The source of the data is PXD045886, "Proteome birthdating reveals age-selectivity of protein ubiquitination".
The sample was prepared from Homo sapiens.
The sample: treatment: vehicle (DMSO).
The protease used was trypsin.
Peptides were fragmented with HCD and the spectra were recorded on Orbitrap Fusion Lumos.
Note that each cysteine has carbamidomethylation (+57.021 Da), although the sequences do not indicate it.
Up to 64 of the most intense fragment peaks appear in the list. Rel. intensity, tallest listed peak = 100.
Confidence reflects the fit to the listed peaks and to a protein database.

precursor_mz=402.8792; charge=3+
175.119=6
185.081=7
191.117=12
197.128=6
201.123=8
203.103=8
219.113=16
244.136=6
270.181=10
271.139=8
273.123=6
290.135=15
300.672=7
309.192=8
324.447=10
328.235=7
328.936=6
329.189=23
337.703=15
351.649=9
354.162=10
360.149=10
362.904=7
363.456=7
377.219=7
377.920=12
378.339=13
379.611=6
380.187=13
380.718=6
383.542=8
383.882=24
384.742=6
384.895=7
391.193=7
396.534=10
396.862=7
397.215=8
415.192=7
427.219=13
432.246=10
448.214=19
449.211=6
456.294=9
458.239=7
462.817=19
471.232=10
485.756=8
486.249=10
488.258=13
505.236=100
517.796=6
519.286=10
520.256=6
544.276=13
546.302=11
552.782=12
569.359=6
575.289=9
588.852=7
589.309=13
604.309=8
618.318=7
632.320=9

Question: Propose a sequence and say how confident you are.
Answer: FAQK[+114.0429]IGGSER
Reliability: 0.99

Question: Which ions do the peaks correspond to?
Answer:
y1 +R 175.119
y3 +SE 391.193
y4 +G 448.214
y5 +G 505.236
y6 +I 618.318
b2 +FA 219.113
b4 +QK[+114.0429] 589.309
y8-H2O++ 485.756
y8-NH3++ 486.249
a2 191.117

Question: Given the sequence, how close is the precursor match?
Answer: Using the theoretical m/z of 402.8790, one obtains an error of +0.4 ppm.

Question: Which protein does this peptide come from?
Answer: Cysteine and glycine-rich protein 1 (CSRP1, P21291), residues 109 to 118.

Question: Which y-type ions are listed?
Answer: y1, y3, y4, y5 and y6.

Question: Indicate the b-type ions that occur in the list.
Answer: b2 and b4.